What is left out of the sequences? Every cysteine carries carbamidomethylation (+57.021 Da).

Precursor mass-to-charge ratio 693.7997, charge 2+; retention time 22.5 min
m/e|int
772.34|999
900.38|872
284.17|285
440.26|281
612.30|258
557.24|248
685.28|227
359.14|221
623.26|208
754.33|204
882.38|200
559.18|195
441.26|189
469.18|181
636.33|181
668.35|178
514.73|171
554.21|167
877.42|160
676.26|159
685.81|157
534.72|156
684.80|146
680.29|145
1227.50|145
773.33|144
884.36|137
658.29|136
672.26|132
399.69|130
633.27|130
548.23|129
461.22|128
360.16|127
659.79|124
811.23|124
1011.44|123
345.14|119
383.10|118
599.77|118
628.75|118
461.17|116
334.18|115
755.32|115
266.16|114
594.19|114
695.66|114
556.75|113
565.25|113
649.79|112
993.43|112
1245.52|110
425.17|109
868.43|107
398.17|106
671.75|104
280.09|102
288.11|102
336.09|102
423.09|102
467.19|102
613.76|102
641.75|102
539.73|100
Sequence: AADTQQCGDGVHK [very high, 99%]
Modified residues: only the fixed ones
Calculated mass: 1385.5994 Da
Error: -10.5 ppm
Share of listed intensity explained: 45%
Backbone bonds with an ion: 8 of 12
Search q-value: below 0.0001
Identified fragments: 266.16 -> y(2)-H2O, 284.17 -> y(2), 345.14 -> internal-DTQ, 440.26 -> y(4), 514.73 -> y(9)^2+, 556.75 -> y(10)-NH3^2+, 565.25 -> y(10)^2+, 612.30 -> y(6), 613.76 -> y(11)-H2O^2+, 649.79 -> y(12)-NH3^2+, 658.29 -> y(12)^2+, 684.80 -> precursor-H2O^2+, 685.28 -> precursor-NH3^2+, 754.33 -> y(7)-H2O, 755.32 -> y(7)-NH3, 772.34 -> y(7), 882.38 -> y(8)-H2O, 900.38 -> y(8), 1011.44 -> y(9)-NH3, 1227.50 -> y(11)-NH3

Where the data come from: Conditions of this sample: organism: Macaca fascicularis; material: sperm. Proteins were digested with trypsin. Spectra from timsTOF Pro.